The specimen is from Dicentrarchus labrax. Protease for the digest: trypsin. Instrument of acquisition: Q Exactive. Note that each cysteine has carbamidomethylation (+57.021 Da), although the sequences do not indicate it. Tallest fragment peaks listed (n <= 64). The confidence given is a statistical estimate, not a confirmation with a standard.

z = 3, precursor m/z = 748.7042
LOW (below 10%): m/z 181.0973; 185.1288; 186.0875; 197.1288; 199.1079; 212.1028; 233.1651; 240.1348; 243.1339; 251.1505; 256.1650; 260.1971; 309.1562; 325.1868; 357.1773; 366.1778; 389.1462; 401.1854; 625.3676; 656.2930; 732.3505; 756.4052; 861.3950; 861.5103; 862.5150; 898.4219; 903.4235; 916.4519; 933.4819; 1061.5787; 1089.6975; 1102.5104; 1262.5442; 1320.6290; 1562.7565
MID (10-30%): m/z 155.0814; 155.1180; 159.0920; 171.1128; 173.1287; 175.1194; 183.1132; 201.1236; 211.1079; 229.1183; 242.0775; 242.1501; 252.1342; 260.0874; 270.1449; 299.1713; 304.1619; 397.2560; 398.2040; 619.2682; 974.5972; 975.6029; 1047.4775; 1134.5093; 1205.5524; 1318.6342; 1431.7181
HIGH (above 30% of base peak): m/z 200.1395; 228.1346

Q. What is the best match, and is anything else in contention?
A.
1. NIANPTAMLLASCMMLDHLK 0.99

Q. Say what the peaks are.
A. 200.1395 a(2) | 211.1079 b(2)-NH3 | 228.1346 b(2) | 252.1342 internal PTA-H2O | 260.1971 y(2) | 270.1449 internal PTA | 299.1713 b(3) | 366.1778 internal LDH | 397.2560 y(3) | 401.1854 internal PTAM | 625.3676 y(5) | 756.4052 y(6) | 916.4519 y(16) 2+ | 1047.4775 y(8) | 1134.5093 y(9) | 1205.5524 y(10) | 1318.6342 y(11) | 1431.7181 y(12) | 1562.7565 y(13)

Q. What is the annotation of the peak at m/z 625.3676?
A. m/z 625.3676 is identified as y(5), representing the last 5 residues (LDHLK), charge 1+.